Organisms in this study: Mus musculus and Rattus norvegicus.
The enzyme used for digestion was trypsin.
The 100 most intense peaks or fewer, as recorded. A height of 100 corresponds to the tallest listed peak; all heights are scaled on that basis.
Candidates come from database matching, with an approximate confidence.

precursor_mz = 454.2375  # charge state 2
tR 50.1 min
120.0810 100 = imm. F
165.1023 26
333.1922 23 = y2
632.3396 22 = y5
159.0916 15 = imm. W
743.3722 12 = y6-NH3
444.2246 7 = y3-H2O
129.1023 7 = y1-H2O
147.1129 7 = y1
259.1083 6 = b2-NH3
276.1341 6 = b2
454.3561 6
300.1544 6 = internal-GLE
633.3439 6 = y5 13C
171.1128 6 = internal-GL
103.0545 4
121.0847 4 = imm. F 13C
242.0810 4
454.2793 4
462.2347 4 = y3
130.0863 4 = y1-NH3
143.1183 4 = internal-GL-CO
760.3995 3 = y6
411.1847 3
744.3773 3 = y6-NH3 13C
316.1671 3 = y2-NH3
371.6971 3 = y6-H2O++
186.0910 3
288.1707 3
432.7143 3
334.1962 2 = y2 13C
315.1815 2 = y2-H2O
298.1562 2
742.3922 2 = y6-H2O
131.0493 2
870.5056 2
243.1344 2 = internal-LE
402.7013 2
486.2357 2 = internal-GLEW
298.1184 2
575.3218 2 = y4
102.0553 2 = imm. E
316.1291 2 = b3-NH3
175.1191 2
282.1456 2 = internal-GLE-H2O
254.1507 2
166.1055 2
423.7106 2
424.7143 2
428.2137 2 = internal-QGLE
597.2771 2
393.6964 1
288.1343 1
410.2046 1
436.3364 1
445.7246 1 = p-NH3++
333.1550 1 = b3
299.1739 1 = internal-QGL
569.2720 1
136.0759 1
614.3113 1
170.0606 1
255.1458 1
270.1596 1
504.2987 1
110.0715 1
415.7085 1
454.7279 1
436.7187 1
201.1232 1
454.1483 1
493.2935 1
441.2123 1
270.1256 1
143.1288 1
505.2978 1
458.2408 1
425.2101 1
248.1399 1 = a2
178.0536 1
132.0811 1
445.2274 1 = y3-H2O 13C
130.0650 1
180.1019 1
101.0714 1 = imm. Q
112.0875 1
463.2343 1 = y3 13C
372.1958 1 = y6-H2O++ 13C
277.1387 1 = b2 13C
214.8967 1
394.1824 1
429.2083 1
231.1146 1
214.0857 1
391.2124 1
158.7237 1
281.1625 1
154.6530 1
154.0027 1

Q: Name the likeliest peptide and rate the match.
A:
#1 FQGLEWK (prob. 99%)

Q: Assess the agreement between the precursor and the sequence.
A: With a calculated m/z of 454.2373, the error comes to +0.5 ppm.

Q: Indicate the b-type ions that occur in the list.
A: b2 and b3.